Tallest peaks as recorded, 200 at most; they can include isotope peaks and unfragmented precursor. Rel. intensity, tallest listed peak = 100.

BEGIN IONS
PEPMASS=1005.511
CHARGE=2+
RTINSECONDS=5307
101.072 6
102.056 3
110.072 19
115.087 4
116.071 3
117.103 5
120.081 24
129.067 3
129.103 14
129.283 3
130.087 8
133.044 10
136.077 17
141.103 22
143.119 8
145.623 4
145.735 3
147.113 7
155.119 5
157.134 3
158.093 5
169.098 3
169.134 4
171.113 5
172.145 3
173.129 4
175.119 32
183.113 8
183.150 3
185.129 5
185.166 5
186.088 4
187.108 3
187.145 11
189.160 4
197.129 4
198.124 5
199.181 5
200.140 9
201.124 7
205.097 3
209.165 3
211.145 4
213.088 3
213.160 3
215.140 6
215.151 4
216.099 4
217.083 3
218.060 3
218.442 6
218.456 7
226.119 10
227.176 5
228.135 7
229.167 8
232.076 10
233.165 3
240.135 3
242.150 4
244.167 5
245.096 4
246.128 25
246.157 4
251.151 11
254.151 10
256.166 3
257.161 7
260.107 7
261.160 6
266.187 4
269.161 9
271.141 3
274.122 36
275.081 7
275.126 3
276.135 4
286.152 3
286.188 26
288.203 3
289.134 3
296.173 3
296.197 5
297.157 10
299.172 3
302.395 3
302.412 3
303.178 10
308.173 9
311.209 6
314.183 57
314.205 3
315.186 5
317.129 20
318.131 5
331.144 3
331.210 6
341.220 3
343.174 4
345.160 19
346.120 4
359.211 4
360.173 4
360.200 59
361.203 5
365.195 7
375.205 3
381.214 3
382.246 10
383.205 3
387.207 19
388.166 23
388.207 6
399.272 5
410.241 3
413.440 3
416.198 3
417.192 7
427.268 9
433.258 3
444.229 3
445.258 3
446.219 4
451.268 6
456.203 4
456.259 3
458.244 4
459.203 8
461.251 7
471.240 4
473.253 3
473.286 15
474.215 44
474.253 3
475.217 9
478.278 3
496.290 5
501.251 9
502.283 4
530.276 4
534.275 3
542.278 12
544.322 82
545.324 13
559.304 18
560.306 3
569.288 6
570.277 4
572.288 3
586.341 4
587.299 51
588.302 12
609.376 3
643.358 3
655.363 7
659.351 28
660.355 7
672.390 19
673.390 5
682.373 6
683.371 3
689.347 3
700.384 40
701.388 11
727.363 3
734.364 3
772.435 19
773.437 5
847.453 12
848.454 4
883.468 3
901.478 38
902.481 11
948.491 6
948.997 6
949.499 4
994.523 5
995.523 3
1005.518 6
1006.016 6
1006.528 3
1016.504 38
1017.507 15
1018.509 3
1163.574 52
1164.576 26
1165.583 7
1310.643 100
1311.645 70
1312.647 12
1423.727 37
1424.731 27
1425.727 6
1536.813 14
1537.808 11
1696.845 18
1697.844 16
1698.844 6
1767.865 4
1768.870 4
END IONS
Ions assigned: 175.119 y1+; 246.157 y2+; 303.178 y3+; 360.200 y4+; 473.286 y5+; 544.322 y6+; 659.351 y7+; 772.435 y8+; 901.478 y9+; 1016.504 y10+; 1163.574 y11+; 1310.643 y12+; 1423.727 y13+; 1536.813 y14+; 1696.845 y15+; 1767.865 y16+; 314.183 b2+; 474.215 b3+; 587.299 b4+; 700.384 b5+; 847.453 b6+; 994.523 b7+; 158.093 y1-NH3+; 286.152 y3-NH3+; 343.174 y4-NH3+; 456.259 y5-NH3+; 883.468 y9-H2O+; 296.173 b2-H2O+; 297.157 b2-NH3+; 456.203 b3-H2O+; 569.288 b4-H2O+; 570.277 b4-NH3+; 682.373 b5-H2O+; 215.151 a1+; 286.188 a2+; 446.219 a3+; 559.304 a4+; 672.390 a5+; 1005.518 precursor++; 101.072 int. GA-CO; 129.067 int. GA; 143.119 int. IG-CO; 157.134 int. AI-CO; 171.113 int. IG; 185.129 int. AI; 186.088 int. GGA; 199.181 int. LI-CO; 227.176 int. LI; 228.135 int. IGG; 232.076 int. AC[+57.0215]; 233.165 int. IF-CO; 242.150 int. AIG; 246.128 int. C[+57.0215]L-CO; 261.160 int. IF; 274.122 int. C[+57.0215]L; 299.172 int. AIGG; 345.160 int. AC[+57.0215]L; 387.207 int. C[+57.0215]LI; 458.244 int. AC[+57.0215]LI; 534.275 int. C[+57.0215]LIF; 102.056 immonium E; 120.081 immonium F; 133.044 immonium C(cam); 275.126 int. C[+57.0215]L 13C; 315.186 b2+ 13C; 361.203 y4+ 13C; 388.207 int. C[+57.0215]LI 13C; 475.217 b3+ 13C; 545.324 y6+ 13C; 560.306 a4+ 13C; 588.302 b4+ 13C; 660.355 y7+ 13C; 673.390 a5+ 13C; 683.371 b5-H2O+ 13C; 701.388 b5+ 13C; 773.437 y8+ 13C; 848.454 b6+ 13C; 902.481 y9+ 13C; 995.523 b7+ 13C; 1006.016 precursor++ 13C; 1017.507 y10+ 13C; 1018.509 y10+ 13C2; 1164.576 y11+ 13C; 1165.583 y11+ 13C2; 1311.645 y12+ 13C; 1312.647 y12+ 13C2; 1424.731 y13+ 13C; 1425.727 y13+ 13C2; 1537.808 y14+ 13C; 1697.844 y15+ 13C; 1698.844 y15+ 13C2; 1768.870 y16+ 13C
Candidate peptides:
- K[+114.0429]AC[+57.0215]LIFFDEIDAIGGAR, probability 99%
Modified residues: a diglycine remnant of ubiquitin on K1 and carbamidomethylation on C3 | Elemental formula: C89H140N24O27S | Backbone bonds with an ion: 16 of 16 | Protein: 26S proteasome regulatory subunit 7 (PSMC2, P35998) | Position in protein: 268-284 | Organism: Homo sapiens

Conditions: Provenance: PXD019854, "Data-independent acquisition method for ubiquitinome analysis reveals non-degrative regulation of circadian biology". The biological material was derived from Homo sapiens. Experimental condition: strain: U2OS; material: cells; treatment: MG132 (proteasome inhibitor); dose: 10 µM; time: 4 h; medium: DMEM with 10% fetal bovine serum; extract: diGly (K-ε-GG) antibody enrichment; fraction: pool P2. Proteolysis: trypsin. The fragmentation method was HCD, and the measurements were made on Q Exactive.